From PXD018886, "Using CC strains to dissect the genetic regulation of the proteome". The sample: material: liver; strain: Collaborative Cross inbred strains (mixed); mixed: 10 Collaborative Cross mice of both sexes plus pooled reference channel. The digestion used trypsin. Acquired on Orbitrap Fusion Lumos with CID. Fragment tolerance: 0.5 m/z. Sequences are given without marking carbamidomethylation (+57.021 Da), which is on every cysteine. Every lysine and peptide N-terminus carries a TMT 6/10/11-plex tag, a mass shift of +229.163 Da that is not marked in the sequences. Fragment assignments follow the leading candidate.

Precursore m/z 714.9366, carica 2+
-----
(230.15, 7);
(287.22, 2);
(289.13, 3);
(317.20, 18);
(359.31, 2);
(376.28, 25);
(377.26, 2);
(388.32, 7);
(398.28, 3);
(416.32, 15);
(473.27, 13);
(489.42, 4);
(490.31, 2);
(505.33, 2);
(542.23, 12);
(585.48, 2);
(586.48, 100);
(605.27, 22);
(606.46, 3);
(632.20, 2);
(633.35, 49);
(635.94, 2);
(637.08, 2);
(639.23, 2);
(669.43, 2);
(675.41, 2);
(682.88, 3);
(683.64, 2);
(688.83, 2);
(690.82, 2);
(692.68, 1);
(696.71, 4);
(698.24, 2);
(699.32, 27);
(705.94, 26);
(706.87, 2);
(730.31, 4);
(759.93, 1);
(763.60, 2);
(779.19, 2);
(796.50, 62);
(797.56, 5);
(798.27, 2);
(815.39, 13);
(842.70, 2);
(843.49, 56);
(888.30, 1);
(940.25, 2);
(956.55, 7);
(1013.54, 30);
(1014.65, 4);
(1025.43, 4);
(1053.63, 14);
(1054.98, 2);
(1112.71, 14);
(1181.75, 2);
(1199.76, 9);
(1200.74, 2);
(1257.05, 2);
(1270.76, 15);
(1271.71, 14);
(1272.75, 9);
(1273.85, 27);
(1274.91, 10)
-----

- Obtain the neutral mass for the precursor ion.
  A neutral mass of 1427.859 Da follows from (m/z − 1.00728) × 2.

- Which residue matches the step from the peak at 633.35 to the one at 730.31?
  Observed 96.96, residue mass 97.05, matched to proline (P).

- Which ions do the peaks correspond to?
  - y1, 376.28
- y2, 489.42
- y3, 586.48
- y4, 699.32
- y5, 796.50
- y6, 956.55
- y7, 1013.54
- y8, 1112.71
- b1, 317.20
- b2, 416.32
- b3, 473.27
- b4, 633.35
- b5, 730.31
- b6, 843.49
- b8, 1053.63
- b2-H2O, 398.28
- a1, 289.13
- a2, 388.32
- a4, 605.27
- a6, 815.39
- precursor-H2O++, 705.94
- y1 13C, 377.26
- y5 13C, 797.56
- y7 13C, 1014.65

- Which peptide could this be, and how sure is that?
  SVGCPLPLK (confidence 99%)